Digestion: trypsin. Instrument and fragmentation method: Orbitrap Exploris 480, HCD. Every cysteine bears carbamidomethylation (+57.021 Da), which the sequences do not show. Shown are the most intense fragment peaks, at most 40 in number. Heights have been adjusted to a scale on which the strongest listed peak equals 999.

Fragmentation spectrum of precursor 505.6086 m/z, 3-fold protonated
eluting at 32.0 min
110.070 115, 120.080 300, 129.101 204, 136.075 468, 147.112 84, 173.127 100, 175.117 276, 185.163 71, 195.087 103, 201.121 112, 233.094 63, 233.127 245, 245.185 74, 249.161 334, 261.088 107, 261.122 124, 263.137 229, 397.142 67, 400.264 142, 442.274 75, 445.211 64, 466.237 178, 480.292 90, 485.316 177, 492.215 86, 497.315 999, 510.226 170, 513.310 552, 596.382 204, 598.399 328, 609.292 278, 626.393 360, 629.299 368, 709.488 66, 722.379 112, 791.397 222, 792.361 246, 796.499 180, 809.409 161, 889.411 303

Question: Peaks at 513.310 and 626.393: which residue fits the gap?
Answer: Gap: 113.083 | Match: leucine or isoleucine (L/I) | Residue mass: 113.084

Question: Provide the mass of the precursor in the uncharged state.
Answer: By the relation M = (m/z − 1.00728) × 3, M is 1513.804 Da.

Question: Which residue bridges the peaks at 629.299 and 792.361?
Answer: gap=163.062; residue=tyrosine (Y); residue mass=163.063

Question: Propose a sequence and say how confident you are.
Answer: RITAAIPYYGYAR
Certainty: confident
Close rivals: none

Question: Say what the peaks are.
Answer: 136.075 imm(Y), 175.117 y1, 442.274 b4, 445.211 y7^2+, 466.237 y4, 485.316 a5, 513.310 b5, 598.399 a6, 626.393 b6, 629.299 y5, 792.361 y6, 889.411 y7

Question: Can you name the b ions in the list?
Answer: b4, b5 and b6.

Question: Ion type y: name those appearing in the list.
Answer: y1, y4, y5, y6 and y7.